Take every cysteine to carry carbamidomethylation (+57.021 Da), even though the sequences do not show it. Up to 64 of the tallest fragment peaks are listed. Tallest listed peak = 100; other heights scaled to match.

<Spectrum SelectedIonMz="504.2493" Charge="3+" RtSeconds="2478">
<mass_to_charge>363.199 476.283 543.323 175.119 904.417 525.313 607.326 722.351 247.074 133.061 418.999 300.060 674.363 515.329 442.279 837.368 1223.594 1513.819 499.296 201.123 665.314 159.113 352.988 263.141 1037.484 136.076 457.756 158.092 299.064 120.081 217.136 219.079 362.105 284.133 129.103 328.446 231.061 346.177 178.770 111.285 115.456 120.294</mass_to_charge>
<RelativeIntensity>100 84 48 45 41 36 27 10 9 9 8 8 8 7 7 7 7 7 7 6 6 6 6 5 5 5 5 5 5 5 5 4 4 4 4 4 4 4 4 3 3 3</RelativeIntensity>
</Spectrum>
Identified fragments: 363.20 -> y3 | 476.28 -> y4 | 543.32 -> b5 | 175.12 -> y1 | 904.42 -> b8 | 525.31 -> b5-H2O | 607.33 -> y5 | 722.35 -> y6 | 247.07 -> int(MD) | 674.36 -> b6 | 515.33 -> a5 | 442.28 -> b4 | 837.37 -> y7 | 201.12 -> int(LS) | 158.09 -> y1-NH3 | 219.08 -> int(MD-CO) | 231.06 -> int(DD) | 346.18 -> y3-NH3
Peptide candidates:
#1 RITATMDDMLSTR: secure
Mods: none
Chemical formula: C60H107N19O22S2
Mass error: -1.2 ppm
Protein match: AT-rich interactive domain-containing protein 1A (ARID1A, O14497)
Organism: Homo sapiens
Order taken from the database: R1-A4, S11-T12

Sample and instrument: Derived from Homo sapiens. Enzyme: trypsin. Fragmentation type: HCD.